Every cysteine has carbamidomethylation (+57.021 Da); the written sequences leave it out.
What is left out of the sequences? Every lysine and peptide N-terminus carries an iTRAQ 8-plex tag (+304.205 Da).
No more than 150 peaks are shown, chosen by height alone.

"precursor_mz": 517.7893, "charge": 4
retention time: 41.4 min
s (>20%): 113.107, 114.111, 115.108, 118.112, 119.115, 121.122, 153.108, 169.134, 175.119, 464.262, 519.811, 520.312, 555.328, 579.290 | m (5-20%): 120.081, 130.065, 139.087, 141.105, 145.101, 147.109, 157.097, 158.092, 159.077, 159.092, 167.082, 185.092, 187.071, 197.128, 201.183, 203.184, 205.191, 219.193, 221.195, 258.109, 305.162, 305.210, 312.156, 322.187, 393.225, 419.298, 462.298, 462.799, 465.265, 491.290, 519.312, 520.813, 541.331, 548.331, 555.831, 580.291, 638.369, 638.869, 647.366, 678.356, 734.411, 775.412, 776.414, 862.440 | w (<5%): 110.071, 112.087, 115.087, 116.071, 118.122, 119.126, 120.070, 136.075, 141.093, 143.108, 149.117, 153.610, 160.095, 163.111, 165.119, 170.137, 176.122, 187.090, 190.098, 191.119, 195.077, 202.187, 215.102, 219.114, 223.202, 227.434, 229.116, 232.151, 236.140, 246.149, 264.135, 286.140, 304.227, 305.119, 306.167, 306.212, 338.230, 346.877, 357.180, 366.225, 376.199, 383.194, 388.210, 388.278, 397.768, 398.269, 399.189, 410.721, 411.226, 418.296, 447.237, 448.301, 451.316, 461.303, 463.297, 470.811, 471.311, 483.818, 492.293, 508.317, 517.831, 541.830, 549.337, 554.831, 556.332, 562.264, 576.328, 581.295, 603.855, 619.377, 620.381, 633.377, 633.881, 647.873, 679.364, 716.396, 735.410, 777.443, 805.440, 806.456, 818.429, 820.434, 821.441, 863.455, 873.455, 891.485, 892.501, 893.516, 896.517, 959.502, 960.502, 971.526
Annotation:
Imm-R-NH3	112.087
reporter ion	113.107
reporter ion	114.111
reporter ion	115.108
reporter ion	118.112
reporter ion	118.122
reporter ion	119.115
reporter ion	121.122
internal-PS-CO	157.097
y1-NH3	158.092
internal-DA-CO	159.077
Imm-W	159.092
Imm-W isotope	160.095
internal-PS-H2O	167.082
internal-PV-CO	169.134
internal-PV-CO isotope	170.137
y1	175.119
y1 isotope	176.122
internal-PS	185.092
internal-DA	187.071
internal-AF-CO	191.119
internal-PV	197.128
internal-VD	215.102
internal-AF	219.114
internal-DAA	258.109
internal-VDA	286.140
y2-NH3	305.162
cleaved tag	305.210
y2-NH3 isotope	306.167
cleaved tag isotope	306.212
internal-PVD	312.156
y2	322.187
y3-NH3	376.199
internal-PVDA	383.194
y7++	388.210
y3	393.225
internal-SPVD	399.189
y4-NH3	447.237
b2++	462.298
b2++ isotope	462.799
b2++ 2nd isotope	463.297
y4	464.262
y4 isotope	465.265
b1	491.290
b1 isotope	492.293
b3++	519.811
b3++ isotope	520.312
b3++ 2nd isotope	520.813
internal-KD	548.331
internal-KD isotope	549.337
b4++	555.328
b4++ isotope	555.831
b4++ 2nd isotope	556.332
y5-NH3	562.264
y5	579.290
y5 isotope	580.291
y5 2nd isotope	581.295
b5++	603.855
b6-H2O++	638.369
b6-H2O++ isotope	638.869
b6++	647.366
b6++ isotope	647.873
y6	678.356
y6 isotope	679.364
y7	775.412
y7 isotope	776.414
y8	862.440
y9	959.502
y9 isotope	960.502
Match: WKDAPSPVDAAFR
ID confidence: high, 99%
Modifications: only the fixed ones; Error: -4.0 ppm; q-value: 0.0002; Precursor neutral mass: 2067.128 Da; Stretches of unproven order: none

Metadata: Source organism: Capra hircus. The sample: strain: Anhui white goat; material: ovary; itraq mix: prepubertal and pubertal ovaries. The sample was digested using trypsin. The instrument in this experiment was Q Exactive HF.